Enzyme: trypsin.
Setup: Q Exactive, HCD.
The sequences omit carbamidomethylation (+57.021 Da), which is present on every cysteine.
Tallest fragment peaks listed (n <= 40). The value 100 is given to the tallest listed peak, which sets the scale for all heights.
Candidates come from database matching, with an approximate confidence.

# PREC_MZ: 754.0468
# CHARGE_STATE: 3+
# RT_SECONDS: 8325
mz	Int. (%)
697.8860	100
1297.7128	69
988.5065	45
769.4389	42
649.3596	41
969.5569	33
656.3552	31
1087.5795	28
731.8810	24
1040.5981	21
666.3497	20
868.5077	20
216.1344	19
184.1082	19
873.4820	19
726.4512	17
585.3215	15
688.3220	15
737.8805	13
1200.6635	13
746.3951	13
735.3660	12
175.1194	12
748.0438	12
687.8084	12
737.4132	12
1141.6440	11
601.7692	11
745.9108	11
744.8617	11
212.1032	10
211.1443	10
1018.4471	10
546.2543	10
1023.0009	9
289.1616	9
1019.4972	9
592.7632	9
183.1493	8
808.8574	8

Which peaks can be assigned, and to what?
585.3215,y5
656.3552,y6 +A
769.4389,y7 +L
868.5077,y8 +V
969.5569,y9 +T
1040.5981,y10 +A
1141.6440,y11 +T
1023.0009,y21++
216.1344,b2 +SK
546.2543,b5 +TND
688.3220,b7 +AA
1018.4471,b11
601.7692,b13-H2O++
687.8084,b15-H2O++
748.0438,precursor-H2O+++

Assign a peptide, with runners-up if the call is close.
{"SKTNDAAGDGTTTATVLAHAMVK": 0.99}

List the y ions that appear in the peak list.
y5, y6, y7, y8, y9, y10, y11 and y21.